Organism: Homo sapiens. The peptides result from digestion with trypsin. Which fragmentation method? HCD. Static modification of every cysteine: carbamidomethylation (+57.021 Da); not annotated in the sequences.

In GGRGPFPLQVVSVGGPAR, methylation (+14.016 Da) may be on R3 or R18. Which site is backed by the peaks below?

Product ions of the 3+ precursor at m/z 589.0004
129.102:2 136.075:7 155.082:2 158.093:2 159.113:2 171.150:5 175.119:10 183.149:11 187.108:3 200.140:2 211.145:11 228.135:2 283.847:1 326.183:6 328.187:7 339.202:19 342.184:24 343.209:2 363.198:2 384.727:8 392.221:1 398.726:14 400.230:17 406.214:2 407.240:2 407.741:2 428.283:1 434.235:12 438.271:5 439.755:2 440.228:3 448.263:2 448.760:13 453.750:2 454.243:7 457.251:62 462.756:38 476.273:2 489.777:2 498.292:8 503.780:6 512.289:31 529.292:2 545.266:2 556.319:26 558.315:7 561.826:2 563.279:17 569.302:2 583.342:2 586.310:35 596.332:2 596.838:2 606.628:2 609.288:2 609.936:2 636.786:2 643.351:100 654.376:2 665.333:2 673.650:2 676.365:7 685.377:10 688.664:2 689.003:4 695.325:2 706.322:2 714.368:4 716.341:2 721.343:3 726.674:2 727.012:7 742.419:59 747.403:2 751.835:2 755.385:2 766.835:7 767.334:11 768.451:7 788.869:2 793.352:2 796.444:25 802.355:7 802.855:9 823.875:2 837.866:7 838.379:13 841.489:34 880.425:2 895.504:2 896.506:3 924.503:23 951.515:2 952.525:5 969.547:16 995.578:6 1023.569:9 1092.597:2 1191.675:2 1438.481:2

Site assignment: R3 (GGR[+14.0157]GPFPLQVVSVGGPAR). When tested against y5 at 457.251, y7 at 643.351 and y8 at 742.419, the placement at R3 holds and the placement at R18 does not.

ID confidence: confident
Assignments:
643.351: y7
457.251: y5
742.419: y8
462.756: b9^2
586.310: b6
841.489: y9
512.289: b10^2
556.319: y6
796.444: b8
342.184: b4
924.503: b9
339.202: int. PLQ
400.230: y4
969.547: y10
398.726: b8^2
211.145: int. PL
183.149: int. PL-28
175.119: y1
1023.569: b10
768.451: a8
454.243: b9-17^2
558.315: a6
995.578: a10
503.780: b10-17^2
326.183: y3-17
952.525: y10-17
438.271: int. PLQV
187.108: int. VS
440.228: y5-17
896.506: a9
363.198: y8-17^2
596.838: b12-18^2 M+1
476.273: y10-18^2
228.135: int. QV
200.140: int. QV-28
159.113: int. VS-28
561.826: b11^2
596.332: b12-18^2
155.082: int. GP
453.750: b9-18^2
158.093: y1-17
343.209: y3